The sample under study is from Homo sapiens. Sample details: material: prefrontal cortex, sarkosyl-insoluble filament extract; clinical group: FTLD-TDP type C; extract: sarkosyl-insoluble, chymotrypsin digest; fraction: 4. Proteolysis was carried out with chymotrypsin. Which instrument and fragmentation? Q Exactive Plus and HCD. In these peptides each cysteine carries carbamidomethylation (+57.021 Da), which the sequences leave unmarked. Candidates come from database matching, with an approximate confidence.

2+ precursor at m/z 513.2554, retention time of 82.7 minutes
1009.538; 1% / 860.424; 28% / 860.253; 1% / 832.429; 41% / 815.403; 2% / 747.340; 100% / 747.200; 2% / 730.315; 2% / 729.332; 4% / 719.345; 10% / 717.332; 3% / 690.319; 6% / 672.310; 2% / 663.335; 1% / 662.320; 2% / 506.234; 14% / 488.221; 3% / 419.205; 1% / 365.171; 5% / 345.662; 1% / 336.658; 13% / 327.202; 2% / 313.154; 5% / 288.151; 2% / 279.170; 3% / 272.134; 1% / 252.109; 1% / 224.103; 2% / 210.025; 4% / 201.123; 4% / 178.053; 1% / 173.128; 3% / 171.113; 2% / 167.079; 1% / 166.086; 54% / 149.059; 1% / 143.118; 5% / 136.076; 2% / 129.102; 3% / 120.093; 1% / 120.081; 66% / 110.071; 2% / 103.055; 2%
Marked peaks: 166.086 -> y1 | 279.170 -> y2 | 272.134 -> b2 | 419.205 -> b3 | 506.234 -> b4 | 690.319 -> b6 | 345.662 -> b6++ | 747.340 -> b7 | 860.424 -> b8 | 488.221 -> b4-H2O | 672.310 -> b6-H2O | 336.658 -> b6-H2O++ | 729.332 -> b7-H2O | 730.315 -> b7-NH3 | 365.171 -> b7-H2O++ | 662.320 -> a6 | 719.345 -> a7 | 832.429 -> a8 | 143.118 -> int(GI-CO) | 171.113 -> int(GI) | 120.081 -> imm. F
Plausible peptides:
#1 RDFSPSGIF - 99%
Modified residues: none
Calculated monoisotopic mass: 1024.4978 Da
Intensity explained: 89%
Backbone bonds with an ion: 6 of 8
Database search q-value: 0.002
From protein: ATP synthase F(0) complex subunit f, mitochondrial (ATP5MF, P56134)
Protein positions: 33-41
Taxon: Homo sapiens
Neutral mass: 1024.496 Da
Termini: one end was not made by the enzyme
Residues whose order the peaks leave open: R1-D2, P5-S6